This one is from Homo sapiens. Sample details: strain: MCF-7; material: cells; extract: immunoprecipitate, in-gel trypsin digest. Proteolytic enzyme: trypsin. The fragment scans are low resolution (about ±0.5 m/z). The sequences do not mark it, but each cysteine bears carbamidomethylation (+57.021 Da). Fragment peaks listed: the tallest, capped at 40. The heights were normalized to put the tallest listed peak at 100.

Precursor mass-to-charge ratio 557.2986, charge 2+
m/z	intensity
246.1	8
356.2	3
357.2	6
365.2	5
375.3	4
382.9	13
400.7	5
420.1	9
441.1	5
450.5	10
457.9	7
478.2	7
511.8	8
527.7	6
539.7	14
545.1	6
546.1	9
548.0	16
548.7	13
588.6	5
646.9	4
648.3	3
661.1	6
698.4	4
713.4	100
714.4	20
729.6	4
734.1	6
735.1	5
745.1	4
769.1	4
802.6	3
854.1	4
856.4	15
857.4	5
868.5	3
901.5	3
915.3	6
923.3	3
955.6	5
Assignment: GTVE[Methyl]PQLEAR - 90%
PTMs: methylation on E4 | Chemical formula: C47H80N14O17 | Monoisotopic mass: 1112.5826 Da | Explained intensity: 50% | Cleavages seen: 5 of 9 | Protein match: Filamin-A (FLNA, P21333) | Protein's organism: Homo sapiens | Residues the ladder does not order: G1-T2, P5-L7, A9-R10
Assigned peaks: {"246.1": "y2", "375.3": "y3", "478.2": "y8^2+", "548.0": "precursor-18^2+", "713.4": "y6", "714.4": "y6 isotope", "856.4": "y7", "857.4": "y7 isotope", "868.5": "b8", "955.6": "y8"}